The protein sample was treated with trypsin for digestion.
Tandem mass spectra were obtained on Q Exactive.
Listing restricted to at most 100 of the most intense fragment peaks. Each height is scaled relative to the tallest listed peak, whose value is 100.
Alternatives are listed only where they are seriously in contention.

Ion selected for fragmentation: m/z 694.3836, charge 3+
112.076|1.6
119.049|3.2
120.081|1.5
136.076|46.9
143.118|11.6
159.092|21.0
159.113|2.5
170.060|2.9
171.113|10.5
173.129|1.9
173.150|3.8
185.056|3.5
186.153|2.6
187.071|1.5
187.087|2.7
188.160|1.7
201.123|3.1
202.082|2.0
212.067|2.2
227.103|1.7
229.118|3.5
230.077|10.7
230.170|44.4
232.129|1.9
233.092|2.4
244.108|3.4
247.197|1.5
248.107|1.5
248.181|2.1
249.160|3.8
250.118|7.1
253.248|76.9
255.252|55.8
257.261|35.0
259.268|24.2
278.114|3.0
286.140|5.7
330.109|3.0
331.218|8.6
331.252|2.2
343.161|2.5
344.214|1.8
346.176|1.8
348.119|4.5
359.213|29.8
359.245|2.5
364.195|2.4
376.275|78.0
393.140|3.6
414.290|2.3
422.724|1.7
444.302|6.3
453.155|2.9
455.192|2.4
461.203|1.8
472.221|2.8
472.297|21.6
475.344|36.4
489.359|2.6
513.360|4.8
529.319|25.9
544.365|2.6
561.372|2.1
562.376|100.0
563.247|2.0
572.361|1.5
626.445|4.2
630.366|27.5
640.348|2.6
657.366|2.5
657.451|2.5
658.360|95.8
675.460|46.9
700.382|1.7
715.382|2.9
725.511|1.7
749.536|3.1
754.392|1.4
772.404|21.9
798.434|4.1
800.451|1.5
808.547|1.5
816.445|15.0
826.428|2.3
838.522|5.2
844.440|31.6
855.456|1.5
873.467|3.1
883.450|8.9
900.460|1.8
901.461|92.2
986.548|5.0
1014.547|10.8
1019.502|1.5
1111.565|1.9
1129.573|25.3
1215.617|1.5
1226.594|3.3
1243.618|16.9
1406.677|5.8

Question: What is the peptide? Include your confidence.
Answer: [TMT6plex]-ELGEWGLDNYLSVK[TMT6plex]
Certainty: near certain, 99%

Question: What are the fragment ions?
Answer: 136.076 is immonium Y, 143.118 is internal LG-CO, 159.092 is immonium W, 171.113 is internal LG, 173.129 is internal LS-CO, 187.071 is internal GE, 201.123 is internal LS, 202.082 is internal DN-CO, 229.118 is internal LD, 230.077 is internal DN, 230.170 is whole tag, 244.108 is internal WG, 250.118 is internal NY-CO, 278.114 is internal NY, 286.140 is internal GLD, 331.218 is a1, 343.161 is internal LDN, 359.213 is b1, 359.245 is y1-NH3, 376.275 is y1, 393.140 is internal DNY, 444.302 is a2, 472.221 is internal WGLD, 472.297 is b2, 475.344 is y2, 529.319 is b3, 544.365 is y3-H2O, 562.376 is y3, 630.366 is a4, 640.348 is b4-H2O, 657.451 is y4-H2O, 658.360 is b4, 675.460 is y4, 816.445 is a5, 826.428 is b5-H2O, 838.522 is y5, 844.440 is b5, 873.467 is a6, 883.450 is b6-H2O, 901.461 is b6, 986.548 is a7, 1014.547 is b7, 1111.565 is b8-H2O, 1129.573 is b8, 1215.617 is a9, 1226.594 is b9-NH3, 1243.618 is b9, 1406.677 is b10

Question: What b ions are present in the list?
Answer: b1, b2, b3, b4, b5, b6, b7, b8, b9 and b10.

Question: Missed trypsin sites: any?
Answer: No missed cleavages.